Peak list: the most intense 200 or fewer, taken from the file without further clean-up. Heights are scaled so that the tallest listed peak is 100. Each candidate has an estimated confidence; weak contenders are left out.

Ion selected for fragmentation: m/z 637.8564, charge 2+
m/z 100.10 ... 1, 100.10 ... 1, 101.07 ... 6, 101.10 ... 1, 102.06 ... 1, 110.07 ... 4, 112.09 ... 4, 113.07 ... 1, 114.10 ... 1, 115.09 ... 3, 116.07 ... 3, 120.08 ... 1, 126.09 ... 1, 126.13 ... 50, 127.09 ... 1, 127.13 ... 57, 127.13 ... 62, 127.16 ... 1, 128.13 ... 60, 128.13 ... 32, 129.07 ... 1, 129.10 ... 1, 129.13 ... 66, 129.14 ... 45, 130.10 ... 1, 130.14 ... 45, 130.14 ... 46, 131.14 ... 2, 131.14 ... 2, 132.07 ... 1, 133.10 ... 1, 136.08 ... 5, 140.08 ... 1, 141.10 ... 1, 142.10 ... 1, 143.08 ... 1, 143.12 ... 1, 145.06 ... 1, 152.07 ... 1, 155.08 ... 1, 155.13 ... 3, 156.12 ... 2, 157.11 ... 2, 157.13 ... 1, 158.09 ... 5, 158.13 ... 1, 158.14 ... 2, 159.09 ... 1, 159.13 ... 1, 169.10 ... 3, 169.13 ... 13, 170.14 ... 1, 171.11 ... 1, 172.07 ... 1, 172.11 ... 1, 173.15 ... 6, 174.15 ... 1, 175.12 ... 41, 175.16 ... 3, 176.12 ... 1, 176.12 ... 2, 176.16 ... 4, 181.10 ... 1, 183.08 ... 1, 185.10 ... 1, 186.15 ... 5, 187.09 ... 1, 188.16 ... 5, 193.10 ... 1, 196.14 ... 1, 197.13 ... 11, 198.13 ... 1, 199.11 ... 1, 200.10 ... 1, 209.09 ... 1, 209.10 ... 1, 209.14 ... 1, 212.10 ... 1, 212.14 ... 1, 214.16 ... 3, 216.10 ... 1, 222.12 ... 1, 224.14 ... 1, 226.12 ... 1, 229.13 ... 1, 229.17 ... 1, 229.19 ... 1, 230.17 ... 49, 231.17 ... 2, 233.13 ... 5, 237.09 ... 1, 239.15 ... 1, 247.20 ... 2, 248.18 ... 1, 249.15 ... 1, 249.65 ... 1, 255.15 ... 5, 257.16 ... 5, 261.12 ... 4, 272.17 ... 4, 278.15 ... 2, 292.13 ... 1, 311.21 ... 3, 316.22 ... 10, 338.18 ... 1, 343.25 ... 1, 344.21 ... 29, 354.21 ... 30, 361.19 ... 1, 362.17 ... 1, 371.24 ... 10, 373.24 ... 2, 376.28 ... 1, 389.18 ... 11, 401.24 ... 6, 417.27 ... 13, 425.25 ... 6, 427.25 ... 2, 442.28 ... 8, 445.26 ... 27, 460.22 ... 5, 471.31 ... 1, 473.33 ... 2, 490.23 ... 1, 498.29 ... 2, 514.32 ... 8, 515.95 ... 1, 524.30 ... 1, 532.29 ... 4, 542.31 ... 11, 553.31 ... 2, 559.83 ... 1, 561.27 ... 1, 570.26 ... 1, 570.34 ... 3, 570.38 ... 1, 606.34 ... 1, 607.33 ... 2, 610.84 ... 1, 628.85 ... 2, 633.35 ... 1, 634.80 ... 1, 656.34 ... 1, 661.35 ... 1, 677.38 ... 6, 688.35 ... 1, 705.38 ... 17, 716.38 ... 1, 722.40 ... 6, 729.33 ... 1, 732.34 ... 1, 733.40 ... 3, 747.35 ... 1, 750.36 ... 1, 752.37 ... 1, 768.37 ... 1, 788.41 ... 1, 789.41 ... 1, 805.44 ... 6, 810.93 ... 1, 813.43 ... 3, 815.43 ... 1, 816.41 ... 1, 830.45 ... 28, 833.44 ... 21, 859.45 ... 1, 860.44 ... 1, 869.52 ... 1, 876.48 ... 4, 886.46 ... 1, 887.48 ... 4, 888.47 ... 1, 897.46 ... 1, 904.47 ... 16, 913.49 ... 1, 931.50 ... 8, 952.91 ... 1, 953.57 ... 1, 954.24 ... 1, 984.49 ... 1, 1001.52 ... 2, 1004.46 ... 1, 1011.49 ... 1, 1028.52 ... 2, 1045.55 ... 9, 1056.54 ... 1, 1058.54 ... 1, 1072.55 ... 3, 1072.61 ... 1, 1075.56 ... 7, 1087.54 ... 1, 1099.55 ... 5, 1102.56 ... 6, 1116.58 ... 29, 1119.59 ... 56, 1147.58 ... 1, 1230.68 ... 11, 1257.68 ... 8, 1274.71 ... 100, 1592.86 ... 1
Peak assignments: immonium Q = 101.07, immonium R-NH3 = 112.09, reporter = 126.13, reporter = 127.13, reporter = 127.13, reporter = 128.13, reporter = 128.13, reporter = 129.13, reporter = 129.14, reporter = 130.14, reporter = 130.14, reporter = 131.14, reporter = 131.14, immonium Y = 136.08, AP-CO internal = 141.10, y1-H2O = 157.11, y1-NH3 = 158.09, AP internal = 169.10, PV-CO internal = 169.13, PV-CO internal isotope = 170.14, TP-CO internal = 171.11, QA-CO internal = 172.11, y1 = 175.12, y1 isotope = 176.12, TP-H2O internal = 181.10, PV internal = 197.13, PV internal isotope = 198.13, TP internal = 199.11, QA internal = 200.10, tag ion = 230.17, tag ion isotope = 231.17, PY-CO internal = 233.13, y2-NH3 = 257.16, PY internal = 261.12, YQ internal = 292.13, a1 = 316.22, b1 = 344.21, y3-NH3 = 354.21, y3 = 371.24, PYQ internal = 389.18, a2 = 417.27, y4-NH3 = 425.25, b2-H2O = 427.25, y4 = 442.28, b2 = 445.26, PYQA internal = 460.22, TPYQ internal = 490.23, a3 = 514.32, b3-H2O = 524.30, b3 = 542.31, y5-NH3 = 553.31, y5 = 570.34, parent-H2O 2+ = 628.85, PYQAPV internal = 656.34, a4 = 677.38, b4-NH3 = 688.35, b4 = 705.38, y6-NH3 = 716.38, y6 = 733.40, a5 = 805.44, y7-NH3 = 813.43, b5-H2O = 815.43, b5-NH3 = 816.41, y7 = 830.45, b5 = 833.44, a6 = 876.48, b6-H2O = 886.46, b6 = 904.47, y8-H2O = 913.49, y8 = 931.50, b7-NH3 = 984.49, b7 = 1001.52, parent = 1274.71
Top candidate: [TMT6plex]-NTPYQAPVR
Assignment confidence: 0.99
Modifications: a TMT 6/10/11-plex tag on the N-terminus; Monoisotopic mass: 1273.6982 Da; Bond coverage: 8 of 8; Protein: Nuclear pore complex protein Nup153 (NUP153, P49790); Position in protein: 280-288; Organism: Homo sapiens; Neutral mass: 1273.698 Da

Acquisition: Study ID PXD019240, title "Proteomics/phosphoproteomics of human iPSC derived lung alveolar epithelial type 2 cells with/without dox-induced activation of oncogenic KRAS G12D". Source species: Homo sapiens. Sample details: strain: iPSC line with NKX2-1 GFP and SFTPC tdTomato reporters; material: iPSC-derived alveolar epithelial type 2 cells; genotype: doxycycline-inducible KRAS G12D in AAVS1; extract: whole proteome; tmt mix: doxycycline vs vehicle. The peptides come from proteins digested with trypsin. Analysis was carried out on Q Exactive HF-X. The software merged each recognised isotope cluster into one peak at charge 1.